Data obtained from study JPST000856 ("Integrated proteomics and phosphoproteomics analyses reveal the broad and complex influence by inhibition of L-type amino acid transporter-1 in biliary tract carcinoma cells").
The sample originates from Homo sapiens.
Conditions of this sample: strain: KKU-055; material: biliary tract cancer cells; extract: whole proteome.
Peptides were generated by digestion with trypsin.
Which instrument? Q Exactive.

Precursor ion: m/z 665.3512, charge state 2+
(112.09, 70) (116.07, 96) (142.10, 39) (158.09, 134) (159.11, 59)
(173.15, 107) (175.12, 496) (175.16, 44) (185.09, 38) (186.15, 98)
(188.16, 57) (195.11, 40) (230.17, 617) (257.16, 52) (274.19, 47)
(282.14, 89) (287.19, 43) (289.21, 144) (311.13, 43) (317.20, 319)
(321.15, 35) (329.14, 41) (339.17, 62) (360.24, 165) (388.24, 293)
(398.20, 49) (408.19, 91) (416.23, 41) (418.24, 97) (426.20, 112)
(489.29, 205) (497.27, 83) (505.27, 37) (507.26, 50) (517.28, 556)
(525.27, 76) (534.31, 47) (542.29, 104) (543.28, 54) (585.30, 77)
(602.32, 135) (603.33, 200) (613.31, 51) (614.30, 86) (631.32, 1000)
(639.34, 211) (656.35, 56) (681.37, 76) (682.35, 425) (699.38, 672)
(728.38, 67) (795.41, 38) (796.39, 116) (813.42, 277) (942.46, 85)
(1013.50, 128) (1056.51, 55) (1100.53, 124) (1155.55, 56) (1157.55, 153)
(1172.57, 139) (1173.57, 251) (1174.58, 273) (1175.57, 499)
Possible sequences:
* [TMT6plex]-SAENPPSGSVR (prob. 0.99)
PTMs: a TMT 6/10/11-plex tag on the N-terminus
Molecular formula: C52[13C]4H93N16[15N]O20
Mass error: -0.7 ppm
Backbone bonds with an ion: 9 of 10
Species: Homo sapiens
Precursor neutral mass: 1328.688 Da
Order not fixed by the main ion series: G8-S9
Peak assignments:
| m/z | ion |
|---|---|
| 112.09 | imm R-NH3 |
| 158.09 | y1-NH3 |
| 175.12 | y1 |
| 185.09 | int(PS) |
| 195.11 | int(PP) |
| 230.17 | intact tag |
| 257.16 | y2-NH3 |
| 274.19 | y2 |
| 282.14 | int(PPS) |
| 289.21 | a1 |
| 317.20 | b1 |
| 329.14 | int(PSGS) |
| 339.17 | int(PPSG) |
| 360.24 | a2 |
| 388.24 | b2 |
| 418.24 | y4 |
| 426.20 | int(PPSGS) |
| 489.29 | a3 |
| 505.27 | y5 |
| 507.26 | y10²⁺ |
| 517.28 | b3 |
| 525.27 | int(PPSGSV) |
| 585.30 | y6-NH3 |
| 602.32 | y6 |
| 603.33 | a4 |
| 613.31 | b4-H2O |
| 614.30 | b4-NH3 |
| 631.32 | b4 |
| 656.35 | precursor-H2O²⁺ |
| 681.37 | y7-H2O |
| 682.35 | y7-NH3 |
| 699.38 | y7 |
| 728.38 | b5 |
| 795.41 | y8-H2O |
| 796.39 | y8-NH3 |
| 813.42 | y8 |
| 942.46 | y9 |
| 1013.50 | y10 |
| 1056.51 | b9 |